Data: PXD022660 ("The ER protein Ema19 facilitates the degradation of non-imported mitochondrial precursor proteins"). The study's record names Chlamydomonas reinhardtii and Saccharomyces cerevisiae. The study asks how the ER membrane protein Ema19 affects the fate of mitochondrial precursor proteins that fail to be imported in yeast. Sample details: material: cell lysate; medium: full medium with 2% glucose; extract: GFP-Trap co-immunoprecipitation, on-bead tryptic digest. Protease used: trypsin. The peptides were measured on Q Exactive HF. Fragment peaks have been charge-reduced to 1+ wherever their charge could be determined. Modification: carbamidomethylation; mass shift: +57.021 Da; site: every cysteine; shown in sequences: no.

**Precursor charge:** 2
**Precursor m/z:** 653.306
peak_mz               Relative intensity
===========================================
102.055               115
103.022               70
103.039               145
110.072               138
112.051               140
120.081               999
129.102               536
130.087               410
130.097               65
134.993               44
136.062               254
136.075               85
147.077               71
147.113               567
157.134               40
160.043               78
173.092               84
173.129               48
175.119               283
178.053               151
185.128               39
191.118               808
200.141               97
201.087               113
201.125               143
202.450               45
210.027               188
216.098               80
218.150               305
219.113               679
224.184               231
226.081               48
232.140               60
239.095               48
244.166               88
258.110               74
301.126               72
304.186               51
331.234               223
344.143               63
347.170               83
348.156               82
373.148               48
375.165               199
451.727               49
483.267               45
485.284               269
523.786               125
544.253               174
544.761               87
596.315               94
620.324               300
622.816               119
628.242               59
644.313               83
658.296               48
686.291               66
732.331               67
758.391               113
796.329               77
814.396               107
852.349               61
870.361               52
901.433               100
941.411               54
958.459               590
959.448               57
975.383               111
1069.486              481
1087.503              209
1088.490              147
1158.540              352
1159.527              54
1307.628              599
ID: FAEGSGHSSDLAK
Probability correct: 99%
Lower-ranked matches: none
Chemical formula: C55H84N16O21
Calculated monoisotopic mass: 1304.5997 Da
From protein: Nitrosoguanidine resistance protein SNG1 (SNG1, P46950)
Protein's organism: Saccharomyces cerevisiae
Precursor neutral mass: 1304.597 Da
Order not shown by the fragments: S5-H7, S8-D10
Fragment annotation: 102.055 [imm E], 110.072 [imm H], 120.081 [imm F], 129.102 [y1-H2O], 130.087 [y1-NH3], 147.113 [y1], 157.134 [int. LA-CO], 173.092 [int. AE-CO], 185.128 [int. LA], 191.118 [a2], 200.141 [y2-H2O], 201.087 [int. AE], 201.125 [y2-NH3], 218.150 [y2], 219.113 [b2], 258.110 [int. AEG], 331.234 [y3], 348.156 [b3], 544.253 [y11^2], 620.324 [y6], 658.296 [a7], 686.291 [b7], 901.433 [y9], 958.459 [y10], 975.383 [b10], 1069.486 [y11-H2O], 1087.503 [y11], 1158.540 [y12]